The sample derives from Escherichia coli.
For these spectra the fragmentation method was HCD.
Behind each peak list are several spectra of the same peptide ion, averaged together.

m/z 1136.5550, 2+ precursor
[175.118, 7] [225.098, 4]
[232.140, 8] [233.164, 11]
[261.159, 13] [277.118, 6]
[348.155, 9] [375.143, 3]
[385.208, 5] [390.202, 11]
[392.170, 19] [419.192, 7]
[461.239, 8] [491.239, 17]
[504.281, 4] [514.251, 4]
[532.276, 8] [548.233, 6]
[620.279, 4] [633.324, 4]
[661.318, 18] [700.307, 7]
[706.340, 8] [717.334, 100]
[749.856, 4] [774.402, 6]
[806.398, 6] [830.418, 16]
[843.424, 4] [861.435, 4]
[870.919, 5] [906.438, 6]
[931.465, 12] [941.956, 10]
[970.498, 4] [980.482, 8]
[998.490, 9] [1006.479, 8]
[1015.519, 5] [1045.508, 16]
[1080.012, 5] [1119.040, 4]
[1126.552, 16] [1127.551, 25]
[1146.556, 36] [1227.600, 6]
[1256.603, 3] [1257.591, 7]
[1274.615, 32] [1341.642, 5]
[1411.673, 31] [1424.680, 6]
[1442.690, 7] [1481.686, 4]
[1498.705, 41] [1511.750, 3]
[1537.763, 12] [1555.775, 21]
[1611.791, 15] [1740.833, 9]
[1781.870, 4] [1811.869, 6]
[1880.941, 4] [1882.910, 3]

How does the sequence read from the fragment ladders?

In neutral form, the 2+ precursor at m/z 1136.5550 has a mass of 2271.095 Da.

In the y series, reading runs from the C-terminus and begins at water plus a proton (19.018):
y1 175.118: +156.100 = R
y2 232.140: +57.022 = G
y ion 392.170: +160.030 = a mass that would fit C + G
y ion 491.239: +99.069 = V
y ion 620.279: +129.040 = E
y ion 717.334: +97.055 = P
y ion 830.418: +113.084 = L/I
y ion 931.465: +101.047 = T
y ion 1045.508: +114.043 = N
y ion 1146.556: +101.048 = T
y ion 1274.615: +128.059 = Q
y ion 1411.673: +137.058 = H
y ion 1498.705: +87.032 = S
y ion 1611.791: +113.086 = L/I
y ion 1740.833: +129.042 = E
y ion 1811.869: +71.036 = A
y ion 1882.910: +71.041 = A
From the final y ion to the whole peptide (MH+): 389.19 = an unresolved gap

Start at 1.007 (a proton) and follow the b series from the N-terminus:
b2 261.159: +260.152 = a mass that would fit F + L/I
b3 390.202: +129.043 = E
b4 461.239: +71.037 = A
b5 532.276: +71.037 = A
b6 661.318: +129.042 = E
b7 774.402: +113.084 = L/I
b8 861.435: +87.033 = S
b9 998.490: +137.055 = H
b10 1126.552: +128.062 = Q
b11 1227.600: +101.048 = T
b12 1341.642: +114.042 = N
b13 1442.690: +101.048 = T
b14 1555.775: +113.085 = L/I
b16 1781.870: +226.095 = a mass that would fit E + P
b17 1880.941: +99.071 = V
Interval from the last b ion to the full peptide (MH+ less H2O): 373.15 = an unresolved gap

Sequence with mass gaps: <260.152>EAAELSHQTNTLPEV<160.030>GR. L is written for L/I.

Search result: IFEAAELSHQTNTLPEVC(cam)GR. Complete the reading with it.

Gap 260.152 -> IF (260.152)
Gap 160.030 -> C(cam) (160.031)
The whole peptide comes to 2271.095 Da, against 2271.095 measured.

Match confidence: firm, 99%
Peak assignments: 175.118: y1; 232.140: y2; 392.170: y3; 491.239: y4; 620.279: y5; 717.334: y6; 830.418: y7; 931.465: y8; 1045.508: y9; 1146.556: y10; 1274.615: y11; 1411.673: y12; 706.340: y12^2; 1498.705: y13; 749.856: y13^2; 1611.791: y14; 806.398: y14^2; 1740.833: y15; 870.919: y15^2; 1811.869: y16; 906.438: y16^2; 1882.910: y17; 941.956: y17^2; 1006.479: y18^2; 1080.012: y19^2; 261.159: b2; 390.202: b3; 461.239: b4; 532.276: b5; 661.318: b6; 774.402: b7; 861.435: b8; 998.490: b9; 1126.552: b10; 1227.600: b11; 1341.642: b12; 1442.690: b13; 1555.775: b14; 1781.870: b16; 1880.941: b17; 375.143: y3-NH3; 700.307: y6-NH3; 1256.603: y11-H2O; 1257.591: y11-NH3; 1481.686: y13-NH3; 843.424: b8-H2O; 980.482: b9-H2O; 1424.680: b13-H2O; 1537.763: b14-H2O; 233.164: a2; 504.281: a5; 633.324: a6; 970.498: a9; 1127.551: p-H2O^2; 225.098: internal SH; 277.118: internal FE; 348.155: internal FEA; 385.208: internal AAEL; 419.192: internal FEAA